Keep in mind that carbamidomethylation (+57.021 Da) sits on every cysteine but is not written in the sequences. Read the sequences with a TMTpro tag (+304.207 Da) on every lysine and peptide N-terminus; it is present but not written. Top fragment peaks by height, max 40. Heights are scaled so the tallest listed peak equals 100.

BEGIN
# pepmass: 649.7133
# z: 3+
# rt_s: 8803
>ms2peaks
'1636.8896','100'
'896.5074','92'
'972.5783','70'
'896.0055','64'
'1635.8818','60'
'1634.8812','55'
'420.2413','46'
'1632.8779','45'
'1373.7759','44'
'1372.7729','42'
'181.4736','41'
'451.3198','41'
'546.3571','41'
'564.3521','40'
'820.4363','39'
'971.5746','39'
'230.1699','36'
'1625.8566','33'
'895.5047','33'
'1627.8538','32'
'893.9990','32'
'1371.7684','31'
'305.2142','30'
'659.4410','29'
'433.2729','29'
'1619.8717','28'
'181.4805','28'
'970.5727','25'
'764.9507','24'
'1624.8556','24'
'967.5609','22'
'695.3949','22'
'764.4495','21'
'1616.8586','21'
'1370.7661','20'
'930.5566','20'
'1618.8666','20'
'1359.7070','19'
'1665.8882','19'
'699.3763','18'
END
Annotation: none made
Putative peptide: unassigned

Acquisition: The study covers Homo sapiens and Mus musculus. Experimental condition: run type: fraction series; material: hippocampus; tmt channels: wild type and Crbn knockout mice (4 each); fraction: 7. The proteins underwent trypsin digestion. Data were collected with HCD fragmentation on Orbitrap Eclipse.